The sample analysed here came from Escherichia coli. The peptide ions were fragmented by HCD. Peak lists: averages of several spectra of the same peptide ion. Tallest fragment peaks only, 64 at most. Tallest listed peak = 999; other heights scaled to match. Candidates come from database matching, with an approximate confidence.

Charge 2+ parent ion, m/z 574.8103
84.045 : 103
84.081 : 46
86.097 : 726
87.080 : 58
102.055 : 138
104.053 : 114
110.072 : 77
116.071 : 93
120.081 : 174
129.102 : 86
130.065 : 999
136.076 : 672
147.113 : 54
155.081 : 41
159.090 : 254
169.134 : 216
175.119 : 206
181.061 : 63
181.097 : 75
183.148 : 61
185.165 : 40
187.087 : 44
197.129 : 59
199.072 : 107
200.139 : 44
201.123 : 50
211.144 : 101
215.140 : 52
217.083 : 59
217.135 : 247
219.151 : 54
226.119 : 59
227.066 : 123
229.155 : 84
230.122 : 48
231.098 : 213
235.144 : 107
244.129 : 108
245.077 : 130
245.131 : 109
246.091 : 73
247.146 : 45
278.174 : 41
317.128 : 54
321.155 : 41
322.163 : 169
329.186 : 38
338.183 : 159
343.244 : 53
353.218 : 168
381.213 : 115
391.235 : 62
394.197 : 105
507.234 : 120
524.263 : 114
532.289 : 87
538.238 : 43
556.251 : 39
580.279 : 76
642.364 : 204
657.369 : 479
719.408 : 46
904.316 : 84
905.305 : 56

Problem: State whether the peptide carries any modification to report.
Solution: No modification to report.

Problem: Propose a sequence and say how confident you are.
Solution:
  MNALLTNPFK (prob. 99%)

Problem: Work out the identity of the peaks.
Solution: 147.113 y1, 391.235 y3, 719.408 y6, 246.091 b2, 317.128 b3, 129.102 y1-18, 84.081 imm K-17, 86.097 imm L/I, 104.053 imm M, 120.081 imm F

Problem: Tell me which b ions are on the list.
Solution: b2 and b3.

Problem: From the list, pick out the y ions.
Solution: y1, y3 and y6.

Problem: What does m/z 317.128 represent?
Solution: m/z 317.128 is identified as b3, representing the first 3 residues (MNA), charge 1+.